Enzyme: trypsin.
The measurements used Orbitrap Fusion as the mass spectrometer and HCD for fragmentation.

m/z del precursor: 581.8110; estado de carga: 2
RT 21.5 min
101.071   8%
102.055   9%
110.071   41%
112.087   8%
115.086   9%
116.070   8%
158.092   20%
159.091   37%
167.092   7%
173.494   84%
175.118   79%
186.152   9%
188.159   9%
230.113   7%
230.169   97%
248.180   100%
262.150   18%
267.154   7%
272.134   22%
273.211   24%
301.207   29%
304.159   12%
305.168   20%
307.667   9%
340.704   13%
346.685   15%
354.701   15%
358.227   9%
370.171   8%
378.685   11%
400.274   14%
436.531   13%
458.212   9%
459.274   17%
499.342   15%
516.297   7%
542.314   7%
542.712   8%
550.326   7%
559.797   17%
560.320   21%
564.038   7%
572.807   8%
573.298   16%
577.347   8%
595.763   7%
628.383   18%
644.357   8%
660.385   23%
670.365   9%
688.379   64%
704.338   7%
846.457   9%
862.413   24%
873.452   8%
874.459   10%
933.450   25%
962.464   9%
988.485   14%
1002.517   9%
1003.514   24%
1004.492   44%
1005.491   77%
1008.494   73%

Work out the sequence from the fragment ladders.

With a charge of 2+, the precursor at m/z 581.8110 amounts to 1161.607 Da as a neutral molecule.

y fragments, read from the C-terminus, starting with one water and one proton (19.018):
y1 175.118: +156.100 = R
y(n) 704.338: +529.220 = an open gap
y(n) 862.413: +158.075 = tentatively A + S, or G + T, order unknown
Final y -> MH+: 300.20 = A with the terminal +229.16

Reading from the N-terminal end, the b series starts at a proton (1.007):
b1 301.207: +300.200 = A with the terminal +229.16
b2 358.227: +57.020 = G
b3 459.274: +101.047 = T
b4 560.320: +101.046 = T
b5 688.379: +128.059 = Q
b6 874.459: +186.080 = W
The whole peptide (MH+ - H2O) lies 270.15 above the last b ion, matching tentatively N + R, order unknown

b 874.459 plus y 175.118 differs from the neutral mass plus two protons by 114.05 = N

(+229.16)-AGTTQWNR is the matched peptide, and its calculated mass is 1161.609 Da.

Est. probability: 99%
Fragment annotation: 230.17 = whole tag | 175.12 = y1 | 688.38 = b5 | 159.09 = imm. W | 301.21 = b1 | 862.41 = y7 | 273.21 = a1 | 660.39 = a5 | 272.13 = y2-NH3 | 560.32 = b4 | 158.09 = y1-NH3 | 459.27 = b3 | 573.30 = prec-NH3²⁺ | 874.46 = b6 | 670.37 = b5-H2O | 458.21 = y3-NH3 | 358.23 = b2 | 101.07 = imm. Q | 112.09 = imm. R-NH3 | 572.81 = prec-H2O²⁺ | 542.31 = b4-H2O | 704.34 = y5